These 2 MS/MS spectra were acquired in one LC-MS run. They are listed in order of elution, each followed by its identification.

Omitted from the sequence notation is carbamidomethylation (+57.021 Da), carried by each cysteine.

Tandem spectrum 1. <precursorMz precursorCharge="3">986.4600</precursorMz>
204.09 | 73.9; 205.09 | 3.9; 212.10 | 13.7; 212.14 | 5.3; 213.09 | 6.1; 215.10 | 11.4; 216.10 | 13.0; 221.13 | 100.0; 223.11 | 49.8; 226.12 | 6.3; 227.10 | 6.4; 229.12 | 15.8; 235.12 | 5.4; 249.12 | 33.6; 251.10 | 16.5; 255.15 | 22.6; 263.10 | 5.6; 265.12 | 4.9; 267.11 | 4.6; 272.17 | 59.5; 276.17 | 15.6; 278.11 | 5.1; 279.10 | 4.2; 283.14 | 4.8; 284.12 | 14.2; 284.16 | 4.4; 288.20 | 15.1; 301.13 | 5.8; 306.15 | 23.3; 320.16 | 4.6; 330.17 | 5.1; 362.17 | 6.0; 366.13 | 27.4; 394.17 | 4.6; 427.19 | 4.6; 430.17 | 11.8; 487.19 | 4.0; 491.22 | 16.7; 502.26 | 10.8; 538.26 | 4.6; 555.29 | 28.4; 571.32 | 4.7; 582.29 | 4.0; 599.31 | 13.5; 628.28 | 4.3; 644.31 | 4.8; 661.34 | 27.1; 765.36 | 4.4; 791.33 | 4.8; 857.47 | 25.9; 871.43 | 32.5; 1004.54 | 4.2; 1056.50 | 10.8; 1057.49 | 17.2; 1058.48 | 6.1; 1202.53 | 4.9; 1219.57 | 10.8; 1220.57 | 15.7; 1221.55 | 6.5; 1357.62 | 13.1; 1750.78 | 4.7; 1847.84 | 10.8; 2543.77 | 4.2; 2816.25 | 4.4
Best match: TFGYNTIDVVPTYEHYAN[Deamidated]STQPGEPR
Est. probability: 0.90
Precursor mass error: +2.2 ppm
Explained peaks:
204.09 | 73.9 (none); 205.09 | 3.9 (none); 212.10 | 13.7 (none); 212.14 | 5.3 (none); 213.09 | 6.1 (none); 215.10 | 11.4 (int. DV); 216.10 | 13.0 (int. NT); 221.13 | 100.0 (a2); 223.11 | 49.8 (none); 226.12 | 6.3 (int. QP); 227.10 | 6.4 (int. EP); 229.12 | 15.8 (int. ID); 235.12 | 5.4 (none); 249.12 | 33.6 (b2); 251.10 | 16.5 (none); 255.15 | 22.6 (y2-NH3); 263.10 | 5.6 (none); 265.12 | 4.9 (int. TY); 267.11 | 4.6 (int. EH); 272.17 | 59.5 (y2); 276.17 | 15.6 (none); 278.11 | 5.1 (int. YN); 279.10 | 4.2 (none); 283.14 | 4.8 (int. QPG); 284.12 | 14.2 (int. PGE); 284.16 | 4.4 (none); 288.20 | 15.1 (none); 301.13 | 5.8 (int. HY); 306.15 | 23.3 (b3); 320.16 | 4.6 (none); 330.17 | 5.1 (int. TID); 362.17 | 6.0 (int. PTY); 366.13 | 27.4 (none); 394.17 | 4.6 (none); 427.19 | 4.6 (none); 430.17 | 11.8 (int. YEH); 487.19 | 4.0 (none); 491.22 | 16.7 (int. PTYE); 502.26 | 10.8 (none); 538.26 | 4.6 (y5-NH3); 555.29 | 28.4 (y5); 571.32 | 4.7 (none); 582.29 | 4.0 (none); 599.31 | 13.5 (none); 628.28 | 4.3 (int. PTYEH); 644.31 | 4.8 (none); 661.34 | 27.1 (none); 765.36 | 4.4 (none); 791.33 | 4.8 (none); 857.47 | 25.9 (none); 871.43 | 32.5 (y8); 1004.54 | 4.2 (none); 1056.50 | 10.8 (none); 1057.49 | 17.2 (y10); 1058.48 | 6.1 (none); 1202.53 | 4.9 (y11-H2O); 1219.57 | 10.8 (none); 1220.57 | 15.7 (y11); 1221.55 | 6.5 (none); 1357.62 | 13.1 (y12); 1750.78 | 4.7 (y15); 1847.84 | 10.8 (y16); 2543.77 | 4.2 (none); 2816.25 | 4.4 (none)

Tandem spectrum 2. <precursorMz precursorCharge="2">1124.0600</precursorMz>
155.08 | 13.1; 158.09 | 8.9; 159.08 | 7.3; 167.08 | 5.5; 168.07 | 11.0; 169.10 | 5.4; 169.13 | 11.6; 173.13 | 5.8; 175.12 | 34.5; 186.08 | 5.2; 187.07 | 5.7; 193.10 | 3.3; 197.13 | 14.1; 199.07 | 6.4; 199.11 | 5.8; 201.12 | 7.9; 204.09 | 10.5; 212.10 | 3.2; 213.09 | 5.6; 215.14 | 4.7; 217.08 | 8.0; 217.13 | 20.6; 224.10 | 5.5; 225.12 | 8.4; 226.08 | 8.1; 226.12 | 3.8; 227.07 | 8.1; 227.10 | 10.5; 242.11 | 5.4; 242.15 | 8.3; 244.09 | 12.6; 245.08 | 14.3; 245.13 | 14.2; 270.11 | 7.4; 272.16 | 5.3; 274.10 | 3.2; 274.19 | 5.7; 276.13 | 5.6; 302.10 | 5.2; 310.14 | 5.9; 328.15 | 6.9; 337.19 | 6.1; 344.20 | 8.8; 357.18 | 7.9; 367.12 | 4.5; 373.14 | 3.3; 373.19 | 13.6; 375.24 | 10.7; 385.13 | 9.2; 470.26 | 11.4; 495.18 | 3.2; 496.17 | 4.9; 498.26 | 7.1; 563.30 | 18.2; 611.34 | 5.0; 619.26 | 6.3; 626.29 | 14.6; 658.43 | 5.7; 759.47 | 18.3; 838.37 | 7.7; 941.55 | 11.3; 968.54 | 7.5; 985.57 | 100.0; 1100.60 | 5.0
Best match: LQDEGTPFQMDPETGLITVR
Est. probability: 0.90
Precursor mass error: +7.4 ppm
Explained peaks:
155.08 | 13.1 (none); 158.09 | 8.9 (y1-NH3); 159.08 | 7.3 (none); 167.08 | 5.5 (none); 168.07 | 11.0 (none); 169.10 | 5.4 (none); 169.13 | 11.6 (none); 173.13 | 5.8 (none); 175.12 | 34.5 (y1); 186.08 | 5.2 (none); 187.07 | 5.7 (none); 193.10 | 3.3 (none); 197.13 | 14.1 (none); 199.07 | 6.4 (none); 199.11 | 5.8 (none); 201.12 | 7.9 (none); 204.09 | 10.5 (none); 212.10 | 3.2 (none); 213.09 | 5.6 (none); 215.14 | 4.7 (none); 217.08 | 8.0 (none); 217.13 | 20.6 (none); 224.10 | 5.5 (none); 225.12 | 8.4 (b2-NH3); 226.08 | 8.1 (none); 226.12 | 3.8 (none); 227.07 | 8.1 (none); 227.10 | 10.5 (none); 242.11 | 5.4 (none); 242.15 | 8.3 (b2); 244.09 | 12.6 (none); 245.08 | 14.3 (none); 245.13 | 14.2 (none); 270.11 | 7.4 (none); 272.16 | 5.3 (int. TGL); 274.10 | 3.2 (none); 274.19 | 5.7 (y2); 276.13 | 5.6 (none); 302.10 | 5.2 (int. DEG); 310.14 | 5.9 (int. PET-H2O); 328.15 | 6.9 (int. PET); 337.19 | 6.1 (none); 344.20 | 8.8 (none); 357.18 | 7.9 (b3); 367.12 | 4.5 (none); 373.14 | 3.3 (none); 373.19 | 13.6 (int. PFQ); 375.24 | 10.7 (y3); 385.13 | 9.2 (none); 470.26 | 11.4 (none); 495.18 | 3.2 (none); 496.17 | 4.9 (none); 498.26 | 7.1 (int. PETGL); 563.30 | 18.2 (none); 611.34 | 5.0 (int. PETGLI); 619.26 | 6.3 (int. PFQMD); 626.29 | 14.6 (none); 658.43 | 5.7 (y6); 759.47 | 18.3 (y7); 838.37 | 7.7 (none); 941.55 | 11.3 (none); 968.54 | 7.5 (y9-NH3); 985.57 | 100.0 (y9); 1100.60 | 5.0 (y10)

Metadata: The biological source of the sample is Homo sapiens. Digest: trypsin. These are HCD spectra.